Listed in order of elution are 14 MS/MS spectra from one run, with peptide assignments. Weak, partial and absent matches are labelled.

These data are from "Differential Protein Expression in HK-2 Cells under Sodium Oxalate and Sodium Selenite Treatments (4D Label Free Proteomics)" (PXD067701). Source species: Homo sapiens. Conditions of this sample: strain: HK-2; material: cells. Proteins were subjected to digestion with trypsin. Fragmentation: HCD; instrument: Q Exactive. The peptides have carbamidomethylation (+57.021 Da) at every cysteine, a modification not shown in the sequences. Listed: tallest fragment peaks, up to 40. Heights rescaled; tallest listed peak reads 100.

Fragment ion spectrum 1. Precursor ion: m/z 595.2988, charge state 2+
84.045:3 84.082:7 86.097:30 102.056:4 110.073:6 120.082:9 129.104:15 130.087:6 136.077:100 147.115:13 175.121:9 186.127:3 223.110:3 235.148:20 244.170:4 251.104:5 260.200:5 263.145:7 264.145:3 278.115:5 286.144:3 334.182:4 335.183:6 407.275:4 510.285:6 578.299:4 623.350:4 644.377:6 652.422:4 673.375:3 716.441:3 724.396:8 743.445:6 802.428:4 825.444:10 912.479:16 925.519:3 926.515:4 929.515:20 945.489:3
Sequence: GGYSTTTDFIK, firm
Theoretical neutral mass: 1188.5663 Da; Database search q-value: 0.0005; Specificity: one end was not made by the enzyme
Fragment annotation:
84.045 3 n/a
84.082 7 imm(K-NH3)
86.097 30 imm(L/I)
102.056 4 n/a
110.073 6 n/a
120.082 9 imm(F)
129.104 15 y1-H2O
130.087 6 y1-NH3
136.077 100 imm(Y)
147.115 13 y1
175.121 9 n/a
186.127 3 n/a
223.110 3 int. YS-CO
235.148 20 n/a
244.170 4 n/a
251.104 5 int. YS
260.200 5 y2
263.145 7 n/a
264.145 3 n/a
278.115 5 b3
286.144 3 n/a
334.182 4 n/a
335.183 6 n/a
407.275 4 y3
510.285 6 n/a
578.299 4 n/a
623.350 4 y5
644.377 6 n/a
652.422 4 n/a
673.375 3 n/a
716.441 3 n/a
724.396 8 y6
743.445 6 n/a
802.428 4 n/a
825.444 10 y7
912.479 16 y8
925.519 3 n/a
926.515 4 n/a
929.515 20 n/a
945.489 3 n/a

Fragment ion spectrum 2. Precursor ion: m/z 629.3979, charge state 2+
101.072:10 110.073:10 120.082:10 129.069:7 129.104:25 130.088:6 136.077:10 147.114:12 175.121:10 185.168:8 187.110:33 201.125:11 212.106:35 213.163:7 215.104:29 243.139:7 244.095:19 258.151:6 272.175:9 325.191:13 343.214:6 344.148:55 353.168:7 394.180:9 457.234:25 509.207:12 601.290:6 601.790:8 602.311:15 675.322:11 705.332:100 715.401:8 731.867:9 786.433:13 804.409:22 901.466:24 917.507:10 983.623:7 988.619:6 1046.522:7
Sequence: GVLALRPYLQK, speculative; else KVIIMILNGEK, speculative
Different peptides fit this precursor.
Fragment annotation for the leading candidate:
101.072 10 imm(Q)
110.073 10 n/a
120.082 10 n/a
129.069 7 n/a
129.104 25 a2
130.088 6 y1-NH3
136.077 10 imm(Y)
147.114 12 y1
175.121 10 n/a
185.168 8 n/a
187.110 33 n/a
201.125 11 n/a
212.106 35 n/a
213.163 7 n/a
215.104 29 n/a
243.139 7 n/a
244.095 19 n/a
258.151 6 n/a
272.175 9 n/a
325.191 13 n/a
343.214 6 n/a
344.148 55 n/a
353.168 7 n/a
394.180 9 n/a
457.234 25 n/a
509.207 12 n/a
601.290 6 n/a
601.790 8 n/a
602.311 15 n/a
675.322 11 n/a
705.332 100 n/a
715.401 8 n/a
731.867 9 n/a
786.433 13 n/a
804.409 22 n/a
901.466 24 n/a
917.507 10 n/a
983.623 7 b9
988.619 6 n/a
1046.522 7 n/a

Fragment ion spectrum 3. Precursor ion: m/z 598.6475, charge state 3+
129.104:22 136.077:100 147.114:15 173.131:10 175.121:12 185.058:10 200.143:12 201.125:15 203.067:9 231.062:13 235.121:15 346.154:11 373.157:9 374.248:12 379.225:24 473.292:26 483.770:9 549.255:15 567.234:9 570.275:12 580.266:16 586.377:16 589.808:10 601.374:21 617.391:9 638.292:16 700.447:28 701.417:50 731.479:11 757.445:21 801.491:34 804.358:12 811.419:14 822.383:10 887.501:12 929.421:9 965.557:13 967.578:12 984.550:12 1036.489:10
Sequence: ATPPQEDAPSVDIANIR, good
Theoretical neutral mass: 1792.8955 Da; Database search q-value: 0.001; Specificity: one end was not made by the enzyme
Fragment annotation:
129.104 22 n/a
136.077 100 n/a
147.114 15 n/a
173.131 10 n/a
175.121 12 y1
185.058 10 n/a
200.143 12 n/a
201.125 15 n/a
203.067 9 n/a
231.062 13 n/a
235.121 15 n/a
346.154 11 n/a
373.157 9 n/a
374.248 12 n/a
379.225 24 n/a
473.292 26 y4
483.770 9 y9-H2O 2+
549.255 15 n/a
567.234 9 n/a
570.275 12 n/a
580.266 16 n/a
586.377 16 y5
589.808 10 n/a
601.374 21 n/a
617.391 9 n/a
638.292 16 n/a
700.447 28 n/a
701.417 50 n/a
731.479 11 n/a
757.445 21 n/a
801.491 34 n/a
804.358 12 n/a
811.419 14 y15 2+
822.383 10 n/a
887.501 12 y8
929.421 9 n/a
965.557 13 n/a
967.578 12 n/a
984.550 12 y9
1036.489 10 n/a

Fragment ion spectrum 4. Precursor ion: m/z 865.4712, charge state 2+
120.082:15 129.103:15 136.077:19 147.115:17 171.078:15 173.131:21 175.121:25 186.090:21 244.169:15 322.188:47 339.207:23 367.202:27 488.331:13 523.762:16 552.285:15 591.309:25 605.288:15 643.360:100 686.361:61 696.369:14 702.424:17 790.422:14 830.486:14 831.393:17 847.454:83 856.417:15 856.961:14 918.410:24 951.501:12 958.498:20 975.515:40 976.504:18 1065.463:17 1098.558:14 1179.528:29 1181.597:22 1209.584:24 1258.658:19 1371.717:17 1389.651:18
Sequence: NRLPAAGVGDMVMATVK, tentative
Fragment annotation:
120.082 15 n/a
129.103 15 y1-H2O
136.077 19 n/a
147.115 17 y1
171.078 15 n/a
173.131 21 n/a
175.121 25 n/a
186.090 21 n/a
244.169 15 n/a
322.188 47 n/a
339.207 23 n/a
367.202 27 b3-NH3
488.331 13 n/a
523.762 16 n/a
552.285 15 n/a
591.309 25 b12 2+
605.288 15 n/a
643.360 100 n/a
686.361 61 n/a
696.369 14 n/a
702.424 17 n/a
790.422 14 n/a
830.486 14 n/a
831.393 17 n/a
847.454 83 n/a
856.417 15 n/a
856.961 14 precursor-NH3 2+
918.410 24 n/a
951.501 12 b10
958.498 20 n/a
975.515 40 n/a
976.504 18 n/a
1065.463 17 n/a
1098.558 14 n/a
1179.528 29 n/a
1181.597 22 b12
1209.584 24 n/a
1258.658 19 n/a
1371.717 17 n/a
1389.651 18 n/a

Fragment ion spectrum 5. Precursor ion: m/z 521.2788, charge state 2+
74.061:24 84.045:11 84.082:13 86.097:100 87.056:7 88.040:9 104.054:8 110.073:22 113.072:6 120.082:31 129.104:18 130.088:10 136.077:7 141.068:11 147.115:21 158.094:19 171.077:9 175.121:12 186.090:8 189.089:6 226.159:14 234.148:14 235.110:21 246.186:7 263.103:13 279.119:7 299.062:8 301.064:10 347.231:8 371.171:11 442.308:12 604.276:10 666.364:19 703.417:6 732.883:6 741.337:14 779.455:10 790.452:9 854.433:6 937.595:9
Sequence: DFISYLQR, tentative
Fragment annotation:
74.061 24 n/a
84.045 11 imm(Q-NH3)
84.082 13 n/a
86.097 100 imm(L/I)
87.056 7 n/a
88.040 9 a1
104.054 8 n/a
110.073 22 n/a
113.072 6 n/a
120.082 31 imm(F)
129.104 18 n/a
130.088 10 n/a
136.077 7 imm(Y)
141.068 11 n/a
147.115 21 n/a
158.094 19 y1-NH3
171.077 9 n/a
175.121 12 y1
186.090 8 n/a
189.089 6 n/a
226.159 14 n/a
234.148 14 n/a
235.110 21 a2
246.186 7 n/a
263.103 13 b2
279.119 7 n/a
299.062 8 n/a
301.064 10 n/a
347.231 8 n/a
371.171 11 n/a
442.308 12 n/a
604.276 10 n/a
666.364 19 y5
703.417 6 n/a
732.883 6 n/a
741.337 14 n/a
779.455 10 y6
790.452 9 n/a
854.433 6 n/a
937.595 9 n/a

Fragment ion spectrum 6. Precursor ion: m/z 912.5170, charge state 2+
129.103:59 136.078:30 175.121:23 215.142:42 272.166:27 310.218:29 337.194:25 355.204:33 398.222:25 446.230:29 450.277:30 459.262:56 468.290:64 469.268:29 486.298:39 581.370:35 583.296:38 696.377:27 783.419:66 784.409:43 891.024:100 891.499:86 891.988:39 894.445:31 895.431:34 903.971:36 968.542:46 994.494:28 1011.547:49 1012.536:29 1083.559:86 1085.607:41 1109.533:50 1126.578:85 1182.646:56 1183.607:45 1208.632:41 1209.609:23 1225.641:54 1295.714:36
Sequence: LTLSALVDGK[Carbamyl]SINAGGHK, good
Theoretical neutral mass: 1822.9901 Da; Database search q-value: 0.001
Fragment annotation:
129.103 59 y1-H2O
136.078 30 n/a
175.121 23 n/a
215.142 42 b2
272.166 27 int. LSA
310.218 29 b3-H2O
337.194 25 n/a
355.204 33 n/a
398.222 25 y4
446.230 29 n/a
450.277 30 n/a
459.262 56 n/a
468.290 64 b5-H2O
469.268 29 n/a
486.298 39 b5
581.370 35 b6-H2O
583.296 38 y6
696.377 27 y7
783.419 66 y8
784.409 43 n/a
891.024 100 n/a
891.499 86 n/a
891.988 39 n/a
894.445 31 n/a
895.431 34 n/a
903.971 36 n/a
968.542 46 n/a
994.494 28 n/a
1011.547 49 y10
1012.536 29 n/a
1083.559 86 n/a
1085.607 41 n/a
1109.533 50 y11-NH3
1126.578 85 y11
1182.646 56 n/a
1183.607 45 n/a
1208.632 41 y12-NH3
1209.609 23 n/a
1225.641 54 y12
1295.714 36 n/a

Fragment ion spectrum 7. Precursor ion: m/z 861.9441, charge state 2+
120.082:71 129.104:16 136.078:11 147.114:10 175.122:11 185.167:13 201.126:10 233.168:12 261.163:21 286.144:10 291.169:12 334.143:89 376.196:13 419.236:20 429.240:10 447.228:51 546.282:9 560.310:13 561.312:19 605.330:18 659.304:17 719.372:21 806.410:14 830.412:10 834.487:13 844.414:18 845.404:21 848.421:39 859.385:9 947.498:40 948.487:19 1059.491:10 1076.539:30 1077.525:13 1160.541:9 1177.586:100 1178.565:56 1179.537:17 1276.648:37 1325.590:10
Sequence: ADFLVTEVENGGSLGSK, firm
Theoretical neutral mass: 1721.8472 Da; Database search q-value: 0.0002; Specificity: one end was not made by the enzyme
Fragment annotation:
120.082 71 imm(F)
129.104 16 y1-H2O
136.078 11 n/a
147.114 10 y1
175.122 11 n/a
185.167 13 n/a
201.126 10 int. VT
233.168 12 int. FL-CO
261.163 21 int. FL
286.144 10 n/a
291.169 12 y3
334.143 89 b3
376.196 13 n/a
419.236 20 a4
429.240 10 int. VTEV
447.228 51 b4
546.282 9 n/a
560.310 13 n/a
561.312 19 n/a
605.330 18 y7
659.304 17 n/a
719.372 21 y8
806.410 14 n/a
830.412 10 y9-H2O
834.487 13 n/a
844.414 18 n/a
845.404 21 n/a
848.421 39 y9
859.385 9 n/a
947.498 40 y10
948.487 19 n/a
1059.491 10 n/a
1076.539 30 y11
1077.525 13 n/a
1160.541 9 y12-NH3
1177.586 100 y12
1178.565 56 n/a
1179.537 17 n/a
1276.648 37 y13
1325.590 10 n/a

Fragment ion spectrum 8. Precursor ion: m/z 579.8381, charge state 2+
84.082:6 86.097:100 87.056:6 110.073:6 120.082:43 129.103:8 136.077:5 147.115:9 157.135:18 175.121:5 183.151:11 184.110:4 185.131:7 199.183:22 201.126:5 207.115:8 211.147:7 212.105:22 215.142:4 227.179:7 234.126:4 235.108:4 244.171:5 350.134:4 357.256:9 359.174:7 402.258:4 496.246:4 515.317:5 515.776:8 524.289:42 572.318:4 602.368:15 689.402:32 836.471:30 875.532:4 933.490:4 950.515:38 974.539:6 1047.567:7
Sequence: no reliable match

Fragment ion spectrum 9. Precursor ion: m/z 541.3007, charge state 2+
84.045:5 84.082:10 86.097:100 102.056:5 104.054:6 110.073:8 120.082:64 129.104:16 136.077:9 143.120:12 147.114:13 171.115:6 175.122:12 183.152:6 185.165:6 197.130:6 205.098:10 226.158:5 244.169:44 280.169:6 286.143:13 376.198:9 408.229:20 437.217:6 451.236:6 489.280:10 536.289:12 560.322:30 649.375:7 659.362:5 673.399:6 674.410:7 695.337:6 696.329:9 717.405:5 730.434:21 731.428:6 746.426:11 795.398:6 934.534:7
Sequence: FGFGIAISGGR, firm
Theoretical neutral mass: 1080.5716 Da; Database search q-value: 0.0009; Specificity: one end was not made by the enzyme
Fragment annotation:
84.045 5 n/a
84.082 10 n/a
86.097 100 imm(L/I)
102.056 5 n/a
104.054 6 n/a
110.073 8 n/a
120.082 64 imm(F)
129.104 16 n/a
136.077 9 n/a
143.120 12 int. GI-CO
147.114 13 n/a
171.115 6 int. GI
175.122 12 y1
183.152 6 n/a
185.165 6 n/a
197.130 6 n/a
205.098 10 b2
226.158 5 n/a
244.169 44 n/a
280.169 6 n/a
286.143 13 n/a
376.198 9 y4
408.229 20 n/a
437.217 6 n/a
451.236 6 n/a
489.280 10 y5
536.289 12 n/a
560.322 30 y6
649.375 7 n/a
659.362 5 n/a
673.399 6 y7
674.410 7 n/a
695.337 6 n/a
696.329 9 n/a
717.405 5 n/a
730.434 21 y8
731.428 6 n/a
746.426 11 n/a
795.398 6 n/a
934.534 7 y10

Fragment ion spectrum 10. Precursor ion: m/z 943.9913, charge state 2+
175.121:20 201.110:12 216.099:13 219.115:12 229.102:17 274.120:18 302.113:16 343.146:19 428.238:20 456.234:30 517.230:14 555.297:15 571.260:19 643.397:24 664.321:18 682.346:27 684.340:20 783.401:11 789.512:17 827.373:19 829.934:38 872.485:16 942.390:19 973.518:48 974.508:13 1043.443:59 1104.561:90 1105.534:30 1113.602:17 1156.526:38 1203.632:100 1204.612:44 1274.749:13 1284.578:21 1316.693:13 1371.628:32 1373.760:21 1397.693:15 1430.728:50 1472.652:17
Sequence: LDPMGGIVMTNDGNAILR, good
Theoretical neutral mass: 1885.9390 Da; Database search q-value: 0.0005; Specificity: one end was not made by the enzyme
Fragment annotation:
175.121 20 y1
201.110 12 int. PM-CO
216.099 13 int. TN
219.115 12 n/a
229.102 17 int. PM
274.120 18 n/a
302.113 16 n/a
343.146 19 int. PMGG
428.238 20 n/a
456.234 30 int. PMGGI
517.230 14 n/a
555.297 15 n/a
571.260 19 b6
643.397 24 y6
664.321 18 n/a
682.346 27 n/a
684.340 20 b7
783.401 11 n/a
789.512 17 n/a
827.373 19 n/a
829.934 38 y16 2+
872.485 16 n/a
942.390 19 n/a
973.518 48 y9
974.508 13 n/a
1043.443 59 n/a
1104.561 90 y10
1105.534 30 n/a
1113.602 17 n/a
1156.526 38 n/a
1203.632 100 y11
1204.612 44 n/a
1274.749 13 n/a
1284.578 21 b13-NH3
1316.693 13 n/a
1371.628 32 n/a
1373.760 21 n/a
1397.693 15 n/a
1430.728 50 n/a
1472.652 17 n/a

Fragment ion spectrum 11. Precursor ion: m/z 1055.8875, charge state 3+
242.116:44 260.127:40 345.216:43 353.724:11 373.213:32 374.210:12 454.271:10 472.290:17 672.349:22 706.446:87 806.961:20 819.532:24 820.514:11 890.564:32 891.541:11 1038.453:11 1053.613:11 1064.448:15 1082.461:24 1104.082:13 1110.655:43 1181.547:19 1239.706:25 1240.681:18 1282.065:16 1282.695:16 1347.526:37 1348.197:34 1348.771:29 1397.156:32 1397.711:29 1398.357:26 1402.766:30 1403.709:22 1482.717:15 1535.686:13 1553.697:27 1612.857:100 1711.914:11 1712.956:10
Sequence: no confident match

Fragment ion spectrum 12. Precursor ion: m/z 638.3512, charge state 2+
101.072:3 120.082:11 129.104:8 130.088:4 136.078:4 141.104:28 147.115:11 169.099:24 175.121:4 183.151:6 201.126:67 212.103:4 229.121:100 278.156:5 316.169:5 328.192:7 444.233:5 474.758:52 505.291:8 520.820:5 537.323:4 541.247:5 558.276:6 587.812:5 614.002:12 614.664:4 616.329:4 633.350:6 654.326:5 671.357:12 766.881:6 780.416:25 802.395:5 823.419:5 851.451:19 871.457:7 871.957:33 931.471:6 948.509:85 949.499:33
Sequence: DLVPAFQNLMK, firm
Theoretical neutral mass: 1274.6693 Da; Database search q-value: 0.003; Specificity: one end was not made by the enzyme
Fragment annotation:
101.072 3 imm(Q)
120.082 11 imm(F)
129.104 8 y1-H2O
130.088 4 y1-NH3
136.078 4 n/a
141.104 28 int. PA-CO
147.115 11 y1
169.099 24 int. PA
175.121 4 n/a
183.151 6 n/a
201.126 67 a2
212.103 4 n/a
229.121 100 b2
278.156 5 y2
316.169 5 int. PAF
328.192 7 b3
444.233 5 n/a
474.758 52 y8 2+
505.291 8 y4
520.820 5 n/a
537.323 4 n/a
541.247 5 n/a
558.276 6 int. PAFQN
587.812 5 n/a
614.002 12 n/a
614.664 4 n/a
616.329 4 n/a
633.350 6 y5
654.326 5 n/a
671.357 12 int. PAFQNL
766.881 6 n/a
780.416 25 y6
802.395 5 n/a
823.419 5 n/a
851.451 19 y7
871.457 7 n/a
871.957 33 n/a
931.471 6 n/a
948.509 85 y8
949.499 33 n/a

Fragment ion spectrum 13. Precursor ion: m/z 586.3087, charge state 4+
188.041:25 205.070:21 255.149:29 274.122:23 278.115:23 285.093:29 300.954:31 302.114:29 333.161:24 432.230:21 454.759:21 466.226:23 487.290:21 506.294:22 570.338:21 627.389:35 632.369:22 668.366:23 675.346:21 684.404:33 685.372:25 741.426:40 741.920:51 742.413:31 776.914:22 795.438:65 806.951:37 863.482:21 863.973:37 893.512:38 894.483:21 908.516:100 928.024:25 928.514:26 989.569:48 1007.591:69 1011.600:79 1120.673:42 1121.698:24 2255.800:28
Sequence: WDWELMNDIKPIWQRPSK, good
Theoretical neutral mass: 2341.1678 Da; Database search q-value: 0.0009; Specificity: one end was not made by the enzyme
Fragment annotation:
188.041 25 n/a
205.070 21 n/a
255.149 29 n/a
274.122 23 a2
278.115 23 n/a
285.093 29 n/a
300.954 31 n/a
302.114 29 b2
333.161 24 n/a
432.230 21 n/a
454.759 21 n/a
466.226 23 n/a
487.290 21 y4
506.294 22 y8 2+
570.338 21 y9 2+
627.389 35 n/a
632.369 22 n/a
668.366 23 n/a
675.346 21 n/a
684.404 33 y11 2+
685.372 25 n/a
741.426 40 y12 2+
741.920 51 n/a
742.413 31 n/a
776.914 22 n/a
795.438 65 n/a
806.951 37 y13 2+
863.482 21 y14 2+
863.973 37 n/a
893.512 38 n/a
894.483 21 n/a
908.516 100 n/a
928.024 25 n/a
928.514 26 n/a
989.569 48 n/a
1007.591 69 n/a
1011.600 79 n/a
1120.673 42 n/a
1121.698 24 n/a
2255.800 28 n/a

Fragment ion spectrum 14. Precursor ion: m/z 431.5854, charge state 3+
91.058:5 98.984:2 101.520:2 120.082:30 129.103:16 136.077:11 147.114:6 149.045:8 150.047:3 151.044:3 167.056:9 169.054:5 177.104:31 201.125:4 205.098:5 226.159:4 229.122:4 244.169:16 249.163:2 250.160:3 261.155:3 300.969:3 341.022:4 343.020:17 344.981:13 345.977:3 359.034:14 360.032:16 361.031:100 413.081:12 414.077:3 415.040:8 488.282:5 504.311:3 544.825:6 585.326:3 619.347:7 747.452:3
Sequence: GFLDLKDFLPK, firm
Theoretical neutral mass: 1291.7176 Da; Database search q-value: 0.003; Specificity: one end was not made by the enzyme
Fragment annotation:
91.058 5 n/a
98.984 2 n/a
101.520 2 n/a
120.082 30 imm(F)
129.103 16 y1-H2O
136.077 11 n/a
147.114 6 y1
149.045 8 n/a
150.047 3 n/a
151.044 3 n/a
167.056 9 n/a
169.054 5 n/a
177.104 31 a2
201.125 4 n/a
205.098 5 b2
226.159 4 n/a
229.122 4 n/a
244.169 16 y2
249.163 2 n/a
250.160 3 n/a
261.155 3 n/a
300.969 3 n/a
341.022 4 n/a
343.020 17 n/a
344.981 13 n/a
345.977 3 n/a
359.034 14 n/a
360.032 16 n/a
361.031 100 n/a
413.081 12 n/a
414.077 3 n/a
415.040 8 n/a
488.282 5 y8 2+
504.311 3 n/a
544.825 6 y9 2+
585.326 3 n/a
619.347 7 y5
747.452 3 y6